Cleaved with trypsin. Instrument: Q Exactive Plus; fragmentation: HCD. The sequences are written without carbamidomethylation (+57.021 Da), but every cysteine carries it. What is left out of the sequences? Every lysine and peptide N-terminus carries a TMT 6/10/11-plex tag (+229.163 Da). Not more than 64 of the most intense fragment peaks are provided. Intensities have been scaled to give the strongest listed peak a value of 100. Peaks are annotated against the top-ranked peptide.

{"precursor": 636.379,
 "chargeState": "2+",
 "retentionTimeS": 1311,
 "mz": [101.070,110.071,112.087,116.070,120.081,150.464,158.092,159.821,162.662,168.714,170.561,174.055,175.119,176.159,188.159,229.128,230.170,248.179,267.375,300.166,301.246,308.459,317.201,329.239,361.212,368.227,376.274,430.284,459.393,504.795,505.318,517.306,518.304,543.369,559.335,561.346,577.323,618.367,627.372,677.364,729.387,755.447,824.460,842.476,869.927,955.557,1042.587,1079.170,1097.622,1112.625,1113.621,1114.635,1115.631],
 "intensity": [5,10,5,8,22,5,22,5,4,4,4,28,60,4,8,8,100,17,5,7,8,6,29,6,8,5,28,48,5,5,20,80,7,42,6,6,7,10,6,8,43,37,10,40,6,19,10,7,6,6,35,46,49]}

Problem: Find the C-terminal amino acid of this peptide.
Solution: Arginine [R].

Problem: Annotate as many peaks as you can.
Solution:
  175.119 y1
  517.306 y5
  729.387 y7
  317.201 b1
  430.284 b2
  543.369 b3
  755.447 b5
  842.476 b6
  955.557 b7
  1097.622 b9
  158.092 y1-17
  229.128 y2-17
  300.166 y3-17
  824.460 b6-18
  627.372 prec-18(2+)
  112.087 immonium R-17
  230.170 tag ion

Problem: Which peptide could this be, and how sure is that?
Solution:
#1 SLLPDSLAAR	99%

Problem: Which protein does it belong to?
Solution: Iron-sulfur cluster carrier protein (EKJ_27070, A0A3T1CLQ8), residues 8 to 17; number of other genes with the same peptide: 1.

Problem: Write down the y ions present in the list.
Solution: y1, y5 and y7.

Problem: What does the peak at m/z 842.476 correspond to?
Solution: For m/z 842.476, the assignment is b6: the first 6 residues (SLLPDS), charge 1+.

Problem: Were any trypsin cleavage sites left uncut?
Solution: There are none.